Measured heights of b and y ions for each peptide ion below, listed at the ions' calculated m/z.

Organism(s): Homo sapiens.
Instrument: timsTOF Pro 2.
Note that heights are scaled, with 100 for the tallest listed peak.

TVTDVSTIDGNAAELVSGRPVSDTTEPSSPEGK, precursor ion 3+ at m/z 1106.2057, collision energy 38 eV
• 417.20  49.2 = b4
• 516.27  23.8 = b5
• 603.30  39.4 = b6
• 701.35  52.4 = y7
• 704.35  21.3 = b7
• 817.43  37.7 = b8
• 822.40  45.1 = y16++
• 865.91  41.0 = y17++
• 931.44  41.8 = y9
• 932.46  18.8 = b9
• 971.99  21.3 = y19++
• 1107.55  100.0 = y22++
• 1193.59  76.2 = b24++
• 1250.59  54.9 = y25++
• 1307.14  18.0 = y26++
• 1357.66  63.1 = y27++
• 1401.18  27.1 = y28++
• 1450.71  94.2 = y29++

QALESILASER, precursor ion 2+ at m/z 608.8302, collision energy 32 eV
• 200.10  48.8 = b2
• 304.16  41.4 = y2
• 313.19  32.0 = b3
• 391.19  4.5 = y3
• 442.23  23.8 = b4
• 462.23  83.2 = y4
• 575.31  61.1 = y5
• 642.35  20.1 = b6
• 688.40  25.0 = y6
• 775.43  100.0 = y7
• 904.47  75.8 = y8
• 1017.56  31.6 = y9
• 1042.54  30.3 = b10
• 1088.59  4.1 = y10

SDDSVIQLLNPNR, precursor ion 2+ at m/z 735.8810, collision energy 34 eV
• 203.07  18.3 = b2
• 318.09  34.4 = b3
• 386.21  79.6 = y3
• 405.13  26.4 = b4
• 500.26  61.3 = y4
• 504.19  74.8 = b5
• 613.34  34.7 = y5
• 617.28  30.9 = b6
• 726.43  100.0 = y6
• 745.34  29.7 = b7
• 854.48  82.7 = y7
• 858.42  21.6 = b8
• 967.57  73.4 = y8
• 971.50  24.7 = b9
• 1066.64  13.1 = y9
• 1085.55  17.3 = b10
• 1153.67  11.9 = y10
• 1182.60  11.4 = b11

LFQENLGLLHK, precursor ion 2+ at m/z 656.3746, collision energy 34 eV
• 284.17  100.0 = y2
• 510.34  47.0 = y4
• 567.36  33.7 = y5
• 632.30  34.9 = b5
• 680.45  53.0 = y6
• 745.39  74.7 = b6
• 794.49  74.7 = y7
• 802.41  31.3 = b7
• 915.49  12.0 = b8
• 923.53  78.3 = y8
• 1051.59  60.3 = y9
• 1165.64  37.4 = b10
• 1198.66  26.5 = y10

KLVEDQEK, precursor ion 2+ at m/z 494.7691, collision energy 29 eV
• 242.19  18.5 = b2
• 276.16  17.0 = y2
• 341.25  15.5 = b3
• 404.21  21.4 = y3
• 470.30  11.0 = b4
• 519.24  16.1 = y4
• 585.32  13.4 = b5
• 648.28  36.6 = y5
• 713.38  6.0 = b6
• 747.35  100.0 = y6
• 842.43  7.7 = b7
• 860.44  37.5 = y7

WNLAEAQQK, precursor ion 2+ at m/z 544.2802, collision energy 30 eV
• 301.13  100.0 = b2
• 403.23  73.8 = y3
• 414.21  64.5 = b3
• 474.27  44.8 = y4
• 603.31  50.5 = y5
• 674.35  91.6 = y6
• 787.43  97.2 = y7
• 813.39  44.8 = b7
• 901.47  62.6 = y8
• 941.45  31.8 = b8

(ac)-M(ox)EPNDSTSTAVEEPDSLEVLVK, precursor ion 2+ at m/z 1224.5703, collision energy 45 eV
• 359.27  56.5 = y3
• 458.33  100.0 = y4
• 587.38  47.8 = y5
• 787.49  10.9 = y7
• 999.57  46.7 = y9
• 1128.61  56.5 = y10
• 1257.66  56.5 = y11
• 1427.76  45.7 = y13
• 1528.81  68.5 = y14